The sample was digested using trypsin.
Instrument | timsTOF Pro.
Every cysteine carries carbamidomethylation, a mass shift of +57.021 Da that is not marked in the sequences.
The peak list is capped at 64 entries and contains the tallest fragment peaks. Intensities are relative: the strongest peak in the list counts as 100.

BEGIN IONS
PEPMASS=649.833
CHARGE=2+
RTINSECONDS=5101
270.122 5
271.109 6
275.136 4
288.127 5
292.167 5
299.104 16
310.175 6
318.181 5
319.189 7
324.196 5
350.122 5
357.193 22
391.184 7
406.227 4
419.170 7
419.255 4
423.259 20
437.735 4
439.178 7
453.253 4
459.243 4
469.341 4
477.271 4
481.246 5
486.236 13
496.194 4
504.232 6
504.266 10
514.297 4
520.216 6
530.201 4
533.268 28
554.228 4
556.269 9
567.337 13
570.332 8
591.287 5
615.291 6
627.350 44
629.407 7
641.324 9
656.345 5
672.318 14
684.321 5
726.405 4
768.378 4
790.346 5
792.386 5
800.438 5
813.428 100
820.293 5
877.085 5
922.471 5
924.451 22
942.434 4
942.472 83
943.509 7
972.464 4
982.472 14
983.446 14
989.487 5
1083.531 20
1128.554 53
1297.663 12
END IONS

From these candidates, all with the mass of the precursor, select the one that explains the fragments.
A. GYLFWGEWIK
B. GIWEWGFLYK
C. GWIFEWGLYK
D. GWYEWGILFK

Answer: B

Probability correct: 0.99
Peak annotations: 292.167 [y2-H2O] | 310.175 [y2] | 318.181 [GFL internal] | 357.193 [b3] | 406.227 [y3-NH3] | 423.259 [y3] | 481.246 [GFLY internal] | 486.236 [b4] | 520.216 [EWGF internal] | 556.269 [y8-NH3^2] | 570.332 [y4] | 615.291 [IWEW internal] | 627.350 [y5] | 641.324 [p-NH3^2] | 672.318 [b5] | 813.428 [y6] | 924.451 [y7-H2O] | 942.472 [y7] | 989.487 [b8] | 1128.554 [y8]